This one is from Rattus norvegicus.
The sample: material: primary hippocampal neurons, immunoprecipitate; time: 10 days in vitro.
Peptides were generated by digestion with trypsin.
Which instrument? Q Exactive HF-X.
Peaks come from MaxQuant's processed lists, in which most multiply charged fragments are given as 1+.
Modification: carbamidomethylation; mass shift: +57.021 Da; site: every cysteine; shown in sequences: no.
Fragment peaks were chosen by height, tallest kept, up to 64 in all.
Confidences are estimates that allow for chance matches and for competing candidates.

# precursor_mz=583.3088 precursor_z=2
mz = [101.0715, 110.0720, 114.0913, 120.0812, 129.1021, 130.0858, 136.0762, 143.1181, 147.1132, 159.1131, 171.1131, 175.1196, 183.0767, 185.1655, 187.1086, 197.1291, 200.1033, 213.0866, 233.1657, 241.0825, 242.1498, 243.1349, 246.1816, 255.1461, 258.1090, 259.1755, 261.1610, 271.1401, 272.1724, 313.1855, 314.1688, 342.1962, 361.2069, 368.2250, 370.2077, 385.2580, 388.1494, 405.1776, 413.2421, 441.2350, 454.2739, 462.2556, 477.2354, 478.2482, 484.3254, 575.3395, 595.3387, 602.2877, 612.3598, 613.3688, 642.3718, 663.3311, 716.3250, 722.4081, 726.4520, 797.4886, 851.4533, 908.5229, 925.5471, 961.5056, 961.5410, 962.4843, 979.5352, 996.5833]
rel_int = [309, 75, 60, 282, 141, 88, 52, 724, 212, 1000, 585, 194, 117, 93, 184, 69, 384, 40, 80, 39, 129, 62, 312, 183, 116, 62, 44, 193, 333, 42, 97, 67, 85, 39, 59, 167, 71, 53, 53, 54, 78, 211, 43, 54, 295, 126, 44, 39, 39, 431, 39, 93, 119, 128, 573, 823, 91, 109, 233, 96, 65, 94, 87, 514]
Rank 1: SVQEFLTDVK, very high
Chemical formula: C52H84N12O18 | Calculated monoisotopic mass: 1164.6027 Da | Error: +0.3 ppm | Bonds covered: 8 of 9 | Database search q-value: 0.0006 | From protein: Tyrosine-protein kinase BAZ1B (Baz1b, A6J0E2) | Residues: 1393-1402 | Protein's organism: Rattus norvegicus | Neutral mass: 1164.603 Da | Order taken from the database: S1-V2
Peaks accounted for: 147.1132 y1; 246.1816 y2; 361.2069 y3; 462.2556 y4; 575.3395 y5; 722.4081 y6; 851.4533 y7; 187.1086 b2; 129.1021 y1-H2O; 130.0858 y1-NH3; 961.5056 y8-H2O; 962.4843 y8-NH3; 159.1131 a2; 405.1776 QEF internal; 477.2354 FLTD internal; 101.0715 imm Q; 120.0812 imm F